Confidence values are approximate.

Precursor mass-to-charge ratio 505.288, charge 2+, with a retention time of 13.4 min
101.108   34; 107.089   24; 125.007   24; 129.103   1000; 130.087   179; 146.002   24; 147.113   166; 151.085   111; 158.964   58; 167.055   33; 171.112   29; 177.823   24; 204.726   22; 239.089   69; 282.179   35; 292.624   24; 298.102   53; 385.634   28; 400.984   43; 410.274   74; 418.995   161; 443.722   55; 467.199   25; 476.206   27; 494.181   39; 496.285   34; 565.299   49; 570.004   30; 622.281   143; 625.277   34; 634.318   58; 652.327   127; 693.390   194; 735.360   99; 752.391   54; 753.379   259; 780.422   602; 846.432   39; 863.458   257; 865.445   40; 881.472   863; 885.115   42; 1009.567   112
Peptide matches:
1. KTSPADIKK with a sodium ion in place of a proton (+21.982 Da); the site is not settled [90%]
From protein: Alcohol dehydrogenase iron-type/glycerol dehydrogenase GldA domain-containing protein (HMPREF9195_01532, A0AA87TG55)
Peaks accounted for: y1-H2O = 129.10; y8 = 881.47; y7 = 780.42; b8 = 863.46; y6 = 693.39; y1-NH3 = 130.09; y1 = 147.11; b6 = 622.28; parent = 1009.57; b7 = 735.36; b8-NH3 = 846.43; a1 = 101.11; parent-H2O^2+ = 496.29

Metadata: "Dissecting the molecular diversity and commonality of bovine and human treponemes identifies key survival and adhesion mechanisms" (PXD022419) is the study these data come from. Sample conditions: organism: Treponema sp. T19; material: cell pellet. The proteins were cleaved with trypsin. Data were collected on Q Exactive.